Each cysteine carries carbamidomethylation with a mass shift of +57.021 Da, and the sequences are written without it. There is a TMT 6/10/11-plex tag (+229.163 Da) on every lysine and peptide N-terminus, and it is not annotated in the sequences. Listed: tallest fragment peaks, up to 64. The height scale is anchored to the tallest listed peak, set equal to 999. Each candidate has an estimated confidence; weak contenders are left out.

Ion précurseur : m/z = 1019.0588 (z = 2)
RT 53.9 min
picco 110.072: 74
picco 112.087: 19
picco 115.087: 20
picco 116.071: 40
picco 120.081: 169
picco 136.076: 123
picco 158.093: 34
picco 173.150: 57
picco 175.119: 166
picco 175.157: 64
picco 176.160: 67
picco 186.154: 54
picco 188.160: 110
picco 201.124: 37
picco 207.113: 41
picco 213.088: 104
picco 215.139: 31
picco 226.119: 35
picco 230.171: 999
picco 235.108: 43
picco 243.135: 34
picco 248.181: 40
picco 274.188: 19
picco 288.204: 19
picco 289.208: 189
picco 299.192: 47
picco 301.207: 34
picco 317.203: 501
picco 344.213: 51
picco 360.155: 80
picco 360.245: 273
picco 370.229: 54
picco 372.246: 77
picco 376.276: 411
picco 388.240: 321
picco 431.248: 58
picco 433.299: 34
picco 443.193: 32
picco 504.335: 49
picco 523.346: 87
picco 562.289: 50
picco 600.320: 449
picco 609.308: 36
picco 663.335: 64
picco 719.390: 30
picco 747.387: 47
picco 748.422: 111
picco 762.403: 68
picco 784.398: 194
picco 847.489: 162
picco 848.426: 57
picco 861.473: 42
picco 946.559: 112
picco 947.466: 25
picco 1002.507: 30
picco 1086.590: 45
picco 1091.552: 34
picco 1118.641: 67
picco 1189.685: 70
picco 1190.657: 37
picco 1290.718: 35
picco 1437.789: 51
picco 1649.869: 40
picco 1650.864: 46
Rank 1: SAPDFTATAVVD(-h2o)GAFK 85%; else anything else 15%
Chemical formula: C88[13C]8H147N19[15N]2O27
Mass error: +2.3 ppm
Matched intensity: 69%
Bond coverage: 11 of 15
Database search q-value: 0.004
From protein: Peroxiredoxin-2 (Prdx2, Q61171)
Residues: 11-26
Organism: Mus musculus
Residues whose order the peaks leave open: P3-D4, T8-A9, D12-A14
Fragment annotation: 120.081: imm. F; 213.088: internal PD; 230.171: intact tag; 289.208: a1; 317.203: b1; 360.155: internal PDF; 360.245: a2; 370.229: b2-H2O; 376.276: y1; 388.240: b2; 523.346: y2; 600.320: b4; 719.390: y12(2+); 747.387: b5; 748.422: y5; 847.489: y6; 848.426: b6; 946.559: y7; 1002.507: b8-H2O; 1091.552: b9; 1118.641: y9; 1189.685: y10; 1290.718: y11; 1437.789: y12; 1649.869: y14; 1650.864: y14 M+1

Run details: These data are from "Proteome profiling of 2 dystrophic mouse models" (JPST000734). organism=Mus musculus. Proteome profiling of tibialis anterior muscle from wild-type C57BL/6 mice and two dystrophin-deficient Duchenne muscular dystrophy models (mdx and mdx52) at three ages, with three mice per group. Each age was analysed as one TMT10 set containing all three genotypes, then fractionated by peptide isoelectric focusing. Proteolysis was carried out with trypsin. Mass spectrometer: Q Exactive. Fragmentation method: HCD.